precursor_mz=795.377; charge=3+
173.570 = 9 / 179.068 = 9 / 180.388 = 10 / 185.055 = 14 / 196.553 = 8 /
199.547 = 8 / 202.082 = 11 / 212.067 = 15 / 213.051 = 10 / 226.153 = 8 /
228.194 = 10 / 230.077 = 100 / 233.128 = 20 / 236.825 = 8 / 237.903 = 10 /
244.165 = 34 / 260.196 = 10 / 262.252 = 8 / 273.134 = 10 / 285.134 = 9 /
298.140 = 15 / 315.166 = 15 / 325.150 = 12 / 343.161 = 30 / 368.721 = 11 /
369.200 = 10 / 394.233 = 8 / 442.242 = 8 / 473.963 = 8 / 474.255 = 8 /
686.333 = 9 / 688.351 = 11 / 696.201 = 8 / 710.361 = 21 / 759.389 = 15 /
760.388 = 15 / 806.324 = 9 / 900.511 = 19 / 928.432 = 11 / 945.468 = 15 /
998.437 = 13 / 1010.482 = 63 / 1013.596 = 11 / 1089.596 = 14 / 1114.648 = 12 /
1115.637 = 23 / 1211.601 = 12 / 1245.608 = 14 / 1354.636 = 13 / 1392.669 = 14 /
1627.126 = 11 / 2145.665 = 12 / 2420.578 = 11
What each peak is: 202.082 is a(2); 212.067 is b(2)-H2O; 213.051 is b(2)-NH3; 226.153 is y(2)-H2O; 230.077 is b(2); 244.165 is y(2); 315.166 is a(3); 325.150 is b(3)-H2O; 343.161 is b(3); 474.255 is y(4); 688.351 is y(6); 759.389 is y(7); 928.432 is y(15)^2+; 945.468 is y(8); 1245.608 is y(11); 1392.669 is y(12)
Best candidate: DNIVSYYHFSNVWADVETPK (confident, 99%)
Elemental formula: C110H154N26O34
Calculated mass: 2383.1121 Da
Explained intensity: 40%
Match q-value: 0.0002
Species: Sparus aurata
Residues whose order the peaks leave open: D1-N2, V4-S5, Y6-H8, S10-V12, D15-V16, E17-T18, P19-K20
Looks chimeric with: VFTHPQWNPYTINNDIALIK/3 at m/z 795.42, with 260.196 is y(2); 710.361 is b(6); 900.511 is y(8); 1010.482 is b(8); 1013.596 is y(9); 1114.648 is y(10)

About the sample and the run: The sample was sourced from Sparus aurata. Enzyme used for proteolysis: trypsin. The instrument in this experiment was Q Exactive.